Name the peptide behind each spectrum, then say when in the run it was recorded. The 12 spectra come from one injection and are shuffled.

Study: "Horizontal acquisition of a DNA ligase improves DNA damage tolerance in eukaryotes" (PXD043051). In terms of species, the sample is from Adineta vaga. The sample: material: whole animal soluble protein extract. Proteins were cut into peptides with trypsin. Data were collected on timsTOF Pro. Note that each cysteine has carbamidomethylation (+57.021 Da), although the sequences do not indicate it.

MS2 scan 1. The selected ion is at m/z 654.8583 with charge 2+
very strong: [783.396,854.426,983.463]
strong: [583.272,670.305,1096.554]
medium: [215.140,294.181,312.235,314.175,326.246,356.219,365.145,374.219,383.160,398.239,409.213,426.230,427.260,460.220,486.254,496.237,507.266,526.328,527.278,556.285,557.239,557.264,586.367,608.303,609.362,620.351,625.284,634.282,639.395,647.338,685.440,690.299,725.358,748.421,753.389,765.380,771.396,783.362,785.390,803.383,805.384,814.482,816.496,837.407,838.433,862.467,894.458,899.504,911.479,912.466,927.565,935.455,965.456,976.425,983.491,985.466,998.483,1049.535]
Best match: VLLEALSSSDFK (0.99)
Identified fragments: 294.181 [y2], 326.246 [b3], 356.219 [int LLE], 409.213 [y3], 496.237 [y4], 526.328 [b5], 583.272 [y5], 670.305 [y6], 765.380 [y7-H2O], 783.396 [y7], 837.407 [y8-NH3], 854.426 [y8], 965.456 [y9-H2O], 983.463 [y9], 1096.554 [y10]
tR = 64.3 min

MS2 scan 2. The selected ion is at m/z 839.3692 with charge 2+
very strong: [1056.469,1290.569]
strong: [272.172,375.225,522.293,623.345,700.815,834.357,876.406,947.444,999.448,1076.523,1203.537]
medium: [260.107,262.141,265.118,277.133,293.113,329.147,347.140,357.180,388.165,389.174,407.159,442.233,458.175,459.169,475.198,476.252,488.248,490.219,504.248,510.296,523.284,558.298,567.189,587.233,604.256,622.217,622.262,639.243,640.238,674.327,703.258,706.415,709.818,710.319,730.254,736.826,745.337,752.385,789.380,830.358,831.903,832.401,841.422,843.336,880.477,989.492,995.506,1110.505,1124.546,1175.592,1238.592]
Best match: GMAQSFGCSETFLDK (0.99)
Identified fragments: 260.107 [b3], 262.141 [y2], 375.225 [y3], 388.165 [b4], 458.175 [b5-NH3], 475.198 [b5], 522.293 [y4], 604.256 [b6-H2O], 622.262 [b6], 623.345 [y5], 700.815 [y12-H2O++], 709.818 [y12++], 710.319 [y12++ iso1], 736.826 [y13-NH3++], 745.337 [y13++], 752.385 [y6], 830.358 [prec-H2O++], 999.448 [y8], 1056.469 [y9], 1203.537 [y10], 1290.569 [y11]
Probably co-isolated: LDQFVSISDNDGQIK, 2+, precursor 839.92. Ions: 357.180 [b3], 504.248 [b4], 789.380 [y7], 876.406 [y8], 989.492 [y9], 1076.523 [y10], 1175.592 [y11]
tR = 54.5 min

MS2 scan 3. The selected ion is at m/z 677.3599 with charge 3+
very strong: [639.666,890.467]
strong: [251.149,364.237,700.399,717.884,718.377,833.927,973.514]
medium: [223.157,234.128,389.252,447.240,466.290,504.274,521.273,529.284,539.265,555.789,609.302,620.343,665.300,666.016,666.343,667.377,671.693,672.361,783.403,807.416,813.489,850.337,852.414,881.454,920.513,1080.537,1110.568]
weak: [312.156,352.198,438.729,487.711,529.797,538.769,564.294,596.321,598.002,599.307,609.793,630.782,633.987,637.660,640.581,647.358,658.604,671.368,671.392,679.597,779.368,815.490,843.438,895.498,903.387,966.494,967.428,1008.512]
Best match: IHLTMPNIHCLPVDLTR (0.95)
Identified fragments: 223.157 [a2], 251.149 [b2], 312.156 [int PVD], 352.198 [int HLT], 364.237 [b3], 389.252 [y3], 504.274 [y4], 529.284 [b9++], 555.789 [y9++], 596.321 [b5], 609.302 [b10++], 639.666 [y16+++], 671.368 [prec-H2O+++], 671.693 [prec-NH3+++], 700.399 [y6], 717.884 [y12++], 783.403 [y13++], 807.416 [b7], 813.489 [y7], 833.927 [y14++], 881.454 [y15-H2O++], 890.467 [y15++], 920.513 [b8], 973.514 [y8], 1110.568 [y9]
tR = 70.8 min

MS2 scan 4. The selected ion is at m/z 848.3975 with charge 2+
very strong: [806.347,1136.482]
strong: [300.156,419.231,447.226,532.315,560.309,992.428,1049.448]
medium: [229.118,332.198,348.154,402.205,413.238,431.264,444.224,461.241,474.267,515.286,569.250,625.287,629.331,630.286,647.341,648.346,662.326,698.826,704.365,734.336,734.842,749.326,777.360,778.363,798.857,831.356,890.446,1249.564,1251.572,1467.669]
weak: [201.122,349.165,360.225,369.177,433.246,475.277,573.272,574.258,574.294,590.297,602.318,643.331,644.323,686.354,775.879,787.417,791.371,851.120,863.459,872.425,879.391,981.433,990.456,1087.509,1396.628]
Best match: VEAFISGWGCDEAVR (0.99)
Identified fragments: 201.122 [a2], 229.118 [b2], 300.156 [b3], 332.198 [int AFI], 348.154 [int EAF], 419.231 [a4], 444.224 [int ISGW], 447.226 [b4], 461.241 [int EAFI], 474.267 [y4], 532.315 [a5], 560.309 [b5], 625.287 [y11++], 629.331 [b6-H2O], 647.341 [b6], 686.354 [b7-H2O], 698.826 [y12++], 704.365 [b7], 734.336 [y13++], 734.842 [y13++ iso1], 749.326 [y6], 798.857 [y14++], 806.347 [y7], 872.425 [b8-H2O], 890.446 [b8], 992.428 [y8], 1049.448 [y9], 1136.482 [y10], 1249.564 [y11], 1396.628 [y12], 1467.669 [y13]
tR = 63.5 min

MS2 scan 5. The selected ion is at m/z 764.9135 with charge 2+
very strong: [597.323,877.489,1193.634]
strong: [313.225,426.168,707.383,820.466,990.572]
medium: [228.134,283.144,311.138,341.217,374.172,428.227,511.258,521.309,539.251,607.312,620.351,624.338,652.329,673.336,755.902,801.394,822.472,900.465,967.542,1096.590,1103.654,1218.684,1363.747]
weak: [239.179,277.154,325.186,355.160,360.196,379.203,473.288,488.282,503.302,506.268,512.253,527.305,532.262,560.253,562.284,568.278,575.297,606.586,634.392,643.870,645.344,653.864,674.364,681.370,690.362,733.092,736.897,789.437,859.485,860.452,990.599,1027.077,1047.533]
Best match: YFDLLGLSFLQGR (0.99)
Identified fragments: 283.144 [a2], 311.138 [b2], 360.196 [y3], 426.168 [b3], 511.258 [a4], 539.251 [b4], 620.351 [y5], 624.338 [a5], 652.329 [b5], 690.362 [y6-NH3], 707.383 [y6], 755.902 [prec-H2O++], 820.466 [y7], 859.485 [y8-H2O], 877.489 [y8], 990.572 [y9], 1103.654 [y10], 1218.684 [y11]
tR = 96.0 min

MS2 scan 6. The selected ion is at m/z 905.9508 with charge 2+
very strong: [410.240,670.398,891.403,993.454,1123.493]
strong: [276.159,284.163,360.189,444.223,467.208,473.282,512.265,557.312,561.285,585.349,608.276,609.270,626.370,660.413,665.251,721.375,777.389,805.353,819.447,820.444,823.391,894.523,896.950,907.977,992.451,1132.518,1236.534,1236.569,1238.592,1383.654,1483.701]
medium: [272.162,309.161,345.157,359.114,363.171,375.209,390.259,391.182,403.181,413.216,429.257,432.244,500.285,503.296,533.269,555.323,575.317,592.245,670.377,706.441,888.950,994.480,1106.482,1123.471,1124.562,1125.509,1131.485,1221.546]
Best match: GIGTVFLMTDSQVADEK (0.99)
Identified fragments: 272.162 [int IGT], 276.159 [y2], 391.182 [y3], 410.240 [b5-H2O], 557.312 [b6-H2O], 561.285 [y5], 575.317 [b6], 670.398 [b7-H2O], 819.447 [b8], 891.403 [y8], 896.950 [prec-H2O++], 992.451 [y9], 1123.493 [y10], 1236.569 [y11], 1383.654 [y12]
tR = 69.9 min

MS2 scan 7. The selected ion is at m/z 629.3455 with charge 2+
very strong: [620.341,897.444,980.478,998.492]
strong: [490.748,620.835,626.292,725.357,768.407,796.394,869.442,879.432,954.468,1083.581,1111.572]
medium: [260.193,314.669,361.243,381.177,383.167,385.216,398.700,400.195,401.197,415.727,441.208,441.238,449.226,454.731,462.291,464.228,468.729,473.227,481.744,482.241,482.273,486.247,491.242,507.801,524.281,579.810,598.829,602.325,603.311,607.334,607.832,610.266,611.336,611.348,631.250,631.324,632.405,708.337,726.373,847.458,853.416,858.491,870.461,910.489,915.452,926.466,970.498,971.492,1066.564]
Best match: QDRPEVATTIK (0.99)
Identified fragments: 260.193 [y2], 361.243 [y3], 383.167 [b3-NH3], 398.700 [b7++], 400.195 [b3], 449.226 [b8++], 462.291 [y4], 482.273 [int RPEV], 490.748 [b9-H2O++], 491.242 [b9-NH3++], 507.801 [y9++], 620.341 [prec-H2O++], 620.835 [prec-NH3++], 626.292 [b5], 632.405 [y6], 708.337 [b6-NH3], 725.357 [b6], 796.394 [b7], 858.491 [y8], 869.442 [a8], 879.432 [b8-H2O], 897.444 [b8], 970.498 [a9], 980.478 [b9-H2O], 998.492 [b9], 1083.581 [a10], 1111.572 [b10]
tR = 17.3 min

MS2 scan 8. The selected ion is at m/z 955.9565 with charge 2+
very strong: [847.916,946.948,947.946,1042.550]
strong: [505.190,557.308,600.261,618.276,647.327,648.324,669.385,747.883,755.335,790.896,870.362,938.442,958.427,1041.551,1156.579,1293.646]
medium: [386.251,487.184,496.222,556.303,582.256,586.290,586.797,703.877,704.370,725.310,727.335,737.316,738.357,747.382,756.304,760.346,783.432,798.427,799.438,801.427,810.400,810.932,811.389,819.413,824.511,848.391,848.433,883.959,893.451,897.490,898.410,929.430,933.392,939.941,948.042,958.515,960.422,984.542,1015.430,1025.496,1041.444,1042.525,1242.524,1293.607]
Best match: SEGGSSIHDGSVELMLHR (0.99)
Identified fragments: 487.184 [b6-H2O], 505.190 [b6], 556.303 [y4], 600.261 [b7-H2O], 618.276 [b7], 647.327 [y11++], 669.385 [y5], 703.877 [y12++], 727.335 [a8], 737.316 [b8-H2O], 747.382 [y13++], 747.883 [y13++ iso1], 755.335 [b8], 790.896 [y14++], 798.427 [y6], 810.400 [y15-H2O++], 819.413 [y15++], 847.916 [y16++], 870.362 [b9], 897.490 [y7], 946.948 [prec-H2O++], 984.542 [y8], 1041.551 [y9], 1156.579 [y10], 1242.524 [b13], 1293.646 [y11]
tR = 37.3 min

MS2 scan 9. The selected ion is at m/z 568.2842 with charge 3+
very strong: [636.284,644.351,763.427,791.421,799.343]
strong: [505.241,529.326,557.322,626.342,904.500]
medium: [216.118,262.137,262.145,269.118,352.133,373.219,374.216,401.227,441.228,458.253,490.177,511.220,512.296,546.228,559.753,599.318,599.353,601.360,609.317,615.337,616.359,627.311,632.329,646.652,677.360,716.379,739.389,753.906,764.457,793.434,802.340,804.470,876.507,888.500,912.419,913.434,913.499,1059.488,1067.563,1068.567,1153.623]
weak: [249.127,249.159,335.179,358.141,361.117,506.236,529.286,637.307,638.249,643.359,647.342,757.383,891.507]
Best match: RPFGVSFLYMGWDK (0.99)
Identified fragments: 262.137 [y2], 352.133 [int YMG], 401.227 [b3], 441.228 [b4-NH3], 458.253 [b4], 490.177 [int MGWD], 505.241 [y4], 529.326 [a5], 557.322 [b5], 616.359 [a6], 626.342 [b6-H2O], 636.284 [y5], 644.351 [b6], 763.427 [a7], 791.421 [b7], 799.343 [y6], 876.507 [a8], 904.500 [b8], 912.419 [y7], 1059.488 [y8], 1067.563 [b9], 1068.567 [b9 iso1]
tR = 76.8 min

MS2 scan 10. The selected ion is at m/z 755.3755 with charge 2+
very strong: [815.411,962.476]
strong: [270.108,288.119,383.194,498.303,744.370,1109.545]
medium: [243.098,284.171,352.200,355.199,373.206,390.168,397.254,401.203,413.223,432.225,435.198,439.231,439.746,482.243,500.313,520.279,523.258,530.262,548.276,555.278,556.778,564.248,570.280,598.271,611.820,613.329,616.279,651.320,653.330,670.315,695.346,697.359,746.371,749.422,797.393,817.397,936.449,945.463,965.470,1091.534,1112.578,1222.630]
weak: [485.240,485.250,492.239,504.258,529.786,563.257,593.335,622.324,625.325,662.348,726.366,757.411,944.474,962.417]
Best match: DATLFFAMDTLHK (0.99)
Identified fragments: 270.108 [b3-H2O], 284.171 [y2], 288.119 [b3], 352.200 [int TLH], 373.206 [a4], 383.194 [b4-H2O], 397.254 [y3], 401.203 [b4], 498.303 [y4], 520.279 [a5], 530.262 [b5-H2O], 548.276 [b5], 555.278 [y9++], 611.820 [y10++], 613.329 [y5], 653.330 [y11-H2O++], 662.348 [y11++], 695.346 [b6], 726.366 [y6-H2O], 744.370 [y6], 746.371 [prec-H2O++], 797.393 [y7-H2O], 815.411 [y7], 944.474 [y8-H2O], 945.463 [y8-NH3], 962.476 [y8], 1091.534 [y9-H2O], 1109.545 [y9], 1222.630 [y10]
tR = 74.3 min

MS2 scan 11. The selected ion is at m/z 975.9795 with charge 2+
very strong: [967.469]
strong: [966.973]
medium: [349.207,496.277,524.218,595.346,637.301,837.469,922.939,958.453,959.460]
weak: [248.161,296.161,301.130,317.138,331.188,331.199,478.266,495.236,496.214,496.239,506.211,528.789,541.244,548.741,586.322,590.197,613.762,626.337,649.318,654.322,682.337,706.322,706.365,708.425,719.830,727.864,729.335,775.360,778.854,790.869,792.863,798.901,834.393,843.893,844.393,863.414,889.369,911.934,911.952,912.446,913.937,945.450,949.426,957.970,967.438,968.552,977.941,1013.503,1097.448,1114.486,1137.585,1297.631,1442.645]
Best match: QPEWLCYHELVFTTK (0.99)
Identified fragments: 248.161 [y2], 301.130 [int YH], 331.199 [y3-H2O], 349.207 [y3], 478.266 [y4-H2O], 496.277 [y4], 524.218 [b4-NH3], 541.244 [b4], 548.741 [b8-H2O++], 595.346 [y5], 613.762 [b9-NH3++], 637.301 [b5-NH3], 649.318 [y10++], 654.322 [b5], 708.425 [y6], 719.830 [b11-NH3++], 792.863 [b12-H2O++], 798.901 [y12++], 837.469 [y7], 843.893 [b13-NH3++], 844.393 [b13-NH3++ iso1], 863.414 [y13++], 911.952 [y14++], 966.973 [prec-H2O++], 967.469 [prec-NH3++], 1097.448 [b8-NH3], 1114.486 [b8], 1137.585 [y9], 1297.631 [y10]
tR = 68.7 min

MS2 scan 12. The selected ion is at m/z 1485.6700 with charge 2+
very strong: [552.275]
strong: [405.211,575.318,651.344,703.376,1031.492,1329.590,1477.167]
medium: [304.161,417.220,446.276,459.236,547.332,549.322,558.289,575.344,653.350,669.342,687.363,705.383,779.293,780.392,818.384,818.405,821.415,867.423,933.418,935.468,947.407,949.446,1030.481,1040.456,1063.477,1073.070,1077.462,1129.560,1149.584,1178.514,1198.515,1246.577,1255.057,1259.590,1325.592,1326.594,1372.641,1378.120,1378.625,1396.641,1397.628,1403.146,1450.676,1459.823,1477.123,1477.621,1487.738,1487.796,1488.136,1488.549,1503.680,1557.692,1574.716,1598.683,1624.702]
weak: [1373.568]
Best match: TNVFLQDMNDFAAMNEVYSEIFTDR (0.99)
Identified fragments: 558.289 [b5-NH3], 575.318 [b5], 651.344 [y5], 703.376 [b6], 780.392 [y6], 818.405 [b7], 867.423 [y7], 949.446 [b8], 1030.481 [y8], 1063.477 [b9], 1129.560 [y9], 1178.514 [b10], 1198.515 [y20++], 1255.057 [y21++], 1325.592 [b11], 1372.641 [y11], 1378.120 [y23++], 1378.625 [b12-H2O], 1396.641 [b12], 1477.167 [prec-NH3++], 1503.680 [y12], 1557.692 [y13-NH3], 1574.716 [y13], 1598.683 [b14]
tR = 98.1 min